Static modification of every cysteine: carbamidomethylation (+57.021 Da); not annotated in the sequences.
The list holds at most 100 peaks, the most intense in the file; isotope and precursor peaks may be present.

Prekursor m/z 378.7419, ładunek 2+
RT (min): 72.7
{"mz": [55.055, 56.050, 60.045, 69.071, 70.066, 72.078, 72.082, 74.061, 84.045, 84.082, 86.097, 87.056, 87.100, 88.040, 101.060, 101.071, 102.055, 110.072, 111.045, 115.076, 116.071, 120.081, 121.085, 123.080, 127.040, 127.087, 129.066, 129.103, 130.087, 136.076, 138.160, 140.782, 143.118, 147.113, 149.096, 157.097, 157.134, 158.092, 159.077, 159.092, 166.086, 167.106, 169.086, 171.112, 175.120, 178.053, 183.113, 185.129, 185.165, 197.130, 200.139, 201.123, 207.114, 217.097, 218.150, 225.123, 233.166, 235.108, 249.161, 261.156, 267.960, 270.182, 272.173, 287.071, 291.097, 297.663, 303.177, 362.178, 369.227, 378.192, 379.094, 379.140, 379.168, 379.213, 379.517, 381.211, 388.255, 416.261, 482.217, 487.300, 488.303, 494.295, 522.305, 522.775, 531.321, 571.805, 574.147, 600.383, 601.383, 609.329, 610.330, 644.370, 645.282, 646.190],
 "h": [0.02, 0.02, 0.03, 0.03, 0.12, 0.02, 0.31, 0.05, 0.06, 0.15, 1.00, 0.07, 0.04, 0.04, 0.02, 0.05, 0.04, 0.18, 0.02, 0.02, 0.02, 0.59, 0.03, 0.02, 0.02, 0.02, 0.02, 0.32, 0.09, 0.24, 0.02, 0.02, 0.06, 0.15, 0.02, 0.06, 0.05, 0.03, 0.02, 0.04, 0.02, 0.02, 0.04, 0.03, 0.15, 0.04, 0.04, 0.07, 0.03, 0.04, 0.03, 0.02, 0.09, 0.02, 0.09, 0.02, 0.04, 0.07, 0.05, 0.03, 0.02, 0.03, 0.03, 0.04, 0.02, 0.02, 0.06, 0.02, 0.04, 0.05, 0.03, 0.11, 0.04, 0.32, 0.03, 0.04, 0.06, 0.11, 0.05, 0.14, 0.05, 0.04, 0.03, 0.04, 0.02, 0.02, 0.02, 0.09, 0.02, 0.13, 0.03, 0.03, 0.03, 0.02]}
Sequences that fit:
#1 GVLALGAR (confident)
Mods: none
Calculated mass: 755.4654 Da
Precursor mass error: +5.1 ppm
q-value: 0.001
Protein match: RNA-binding protein VTS1 (VTS1, Q08831)
Location: 492-499
Organism: Saccharomyces cerevisiae
Neutral mass: 755.469 Da
Annotated peaks: 175.120 y1 | 303.177 y3 | 416.261 y4 | 487.300 y5 | 600.383 y6 | 157.097 b2 | 270.182 b3 | 158.092 y1-NH3 | 129.103 a2 | 72.082 immonium V | 86.097 immonium L/I | 87.100 immonium L/I isotope | 488.303 y5 isotope | 601.383 y6 isotope

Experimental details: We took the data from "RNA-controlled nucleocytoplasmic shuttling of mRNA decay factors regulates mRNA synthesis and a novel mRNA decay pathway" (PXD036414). Source species: Saccharomyces cerevisiae. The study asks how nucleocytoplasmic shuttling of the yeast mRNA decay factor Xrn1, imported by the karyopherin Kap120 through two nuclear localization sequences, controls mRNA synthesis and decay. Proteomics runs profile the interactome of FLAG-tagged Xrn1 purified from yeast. Sample conditions: treatment: anti-FLAG pull-down (bait Xrn1-FLAG); extract: SDS-PAGE in-gel tryptic digest. Protease: trypsin. Acquired on Q Exactive with HCD.